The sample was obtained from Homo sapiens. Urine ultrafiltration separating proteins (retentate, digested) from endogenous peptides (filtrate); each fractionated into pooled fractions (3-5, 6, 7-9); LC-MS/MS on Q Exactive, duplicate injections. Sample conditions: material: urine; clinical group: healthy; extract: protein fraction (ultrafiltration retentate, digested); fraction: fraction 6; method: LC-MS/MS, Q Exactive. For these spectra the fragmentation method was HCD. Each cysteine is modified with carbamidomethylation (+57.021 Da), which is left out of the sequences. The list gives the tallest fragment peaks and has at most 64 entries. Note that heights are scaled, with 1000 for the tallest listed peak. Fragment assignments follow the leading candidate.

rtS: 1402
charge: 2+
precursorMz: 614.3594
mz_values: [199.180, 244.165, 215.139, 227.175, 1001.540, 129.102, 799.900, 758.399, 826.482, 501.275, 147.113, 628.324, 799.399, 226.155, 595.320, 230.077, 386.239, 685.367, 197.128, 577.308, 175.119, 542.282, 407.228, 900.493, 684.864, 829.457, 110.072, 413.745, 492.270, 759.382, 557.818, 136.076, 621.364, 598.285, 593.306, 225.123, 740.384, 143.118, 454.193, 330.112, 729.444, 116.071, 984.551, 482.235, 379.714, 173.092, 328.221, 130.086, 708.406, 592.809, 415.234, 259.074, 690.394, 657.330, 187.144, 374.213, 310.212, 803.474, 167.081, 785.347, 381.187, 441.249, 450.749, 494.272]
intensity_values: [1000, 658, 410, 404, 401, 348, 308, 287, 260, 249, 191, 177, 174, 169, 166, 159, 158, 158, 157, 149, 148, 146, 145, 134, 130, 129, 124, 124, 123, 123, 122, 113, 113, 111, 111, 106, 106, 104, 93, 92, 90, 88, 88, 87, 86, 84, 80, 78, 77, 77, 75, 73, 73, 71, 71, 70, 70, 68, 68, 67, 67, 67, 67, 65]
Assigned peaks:
y1+ +K	147.113
y2+ +P	244.165
y3+ +Y	407.228
y5+ +TI	621.364
y6++ +H	379.714
y7+ +A	829.457
y7++	415.234
y8+ +A	900.493
y8++	450.749
y9+ +T	1001.540
y9++	501.275
y10++ +L	557.818
b2+ +IL	227.175
b3+ +T	328.221
b7+	708.406
b9+ +IY	984.551
y1-H2O+	129.102
y1-NH3+	130.086
y2-H2O+	226.155
y9-H2O++	492.270
b3-H2O+	310.212
b7-H2O+	690.394
b8-H2O+	803.474
a2+	199.180
internal-TA	173.092
internal-LT-CO	187.144
internal-LT-H2O	197.128
internal-LT	215.139
internal-TAAH	381.187
imm(H)	110.072
imm(Y)	136.076
Candidate sequences: {"ILTAAHTIYPK": "50%", "ILTAAHTLYPK": "50%"}
Leucine and isoleucine cannot be told apart here.
Observed mass: 1226.704 Da